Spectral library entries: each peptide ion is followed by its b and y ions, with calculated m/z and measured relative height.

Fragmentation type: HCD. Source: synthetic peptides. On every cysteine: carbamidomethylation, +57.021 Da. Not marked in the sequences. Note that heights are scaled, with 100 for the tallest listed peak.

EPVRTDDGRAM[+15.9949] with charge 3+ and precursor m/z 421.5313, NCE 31
* mz: 166.05, i: 7, label: y1
* mz: 237.09, i: 4, label: y2
* mz: 283.12, i: 2, label: y5++
* mz: 340.64, i: 1, label: y6++
* mz: 393.19, i: 3, label: y3
* mz: 450.21, i: 34, label: y4
* mz: 469.21, i: 100, label: y8++
* mz: 518.75, i: 22, label: y9++
* mz: 565.24, i: 45, label: y5
* mz: 567.27, i: 5, label: y10++
* mz: 680.27, i: 7, label: y6
* mz: 781.31, i: 5, label: y7

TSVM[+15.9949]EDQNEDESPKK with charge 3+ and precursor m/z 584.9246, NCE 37
* mz: 147.11, i: 47, label: y1
* mz: 189.09, i: 58, label: b2
* mz: 275.21, i: 24, label: y2
* mz: 372.26, i: 100, label: y3
* mz: 435.19, i: 31, label: b4
* mz: 459.29, i: 70, label: y4
* mz: 588.34, i: 39, label: y5
* mz: 679.26, i: 18, label: b6
* mz: 703.36, i: 75, label: y6
* mz: 832.40, i: 42, label: y7
* mz: 946.45, i: 43, label: y8
* mz: 1189.53, i: 14, label: y10
* mz: 1318.58, i: 27, label: y11

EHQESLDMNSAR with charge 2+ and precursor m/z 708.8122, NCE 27
* mz: 175.12, i: 7, label: y1
* mz: 246.16, i: 3, label: y2
* mz: 267.11, i: 100, label: b2
* mz: 333.19, i: 7, label: y3
* mz: 395.17, i: 38, label: b3
* mz: 447.23, i: 9, label: y4
* mz: 524.21, i: 16, label: b4
* mz: 575.76, i: 6, label: y10++
* mz: 578.27, i: 30, label: y5
* mz: 611.24, i: 7, label: b5
* mz: 644.29, i: 41, label: y11++
* mz: 693.30, i: 38, label: y6
* mz: 724.33, i: 3, label: b6
* mz: 806.38, i: 21, label: y7
* mz: 839.35, i: 10, label: b7
* mz: 893.41, i: 56, label: y8
* mz: 1022.46, i: 66, label: y9
* mz: 1150.52, i: 98, label: y10

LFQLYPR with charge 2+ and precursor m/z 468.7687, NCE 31
* mz: 175.12, i: 8, label: y1
* mz: 261.16, i: 15, label: b2
* mz: 272.17, i: 25, label: y2
* mz: 338.69, i: 1, label: y5++
* mz: 389.22, i: 10, label: b3
* mz: 412.23, i: 2, label: y6++
* mz: 435.24, i: 29, label: y3
* mz: 502.30, i: 1, label: b4
* mz: 548.32, i: 61, label: y4
* mz: 676.38, i: 100, label: y5
* mz: 823.45, i: 23, label: y6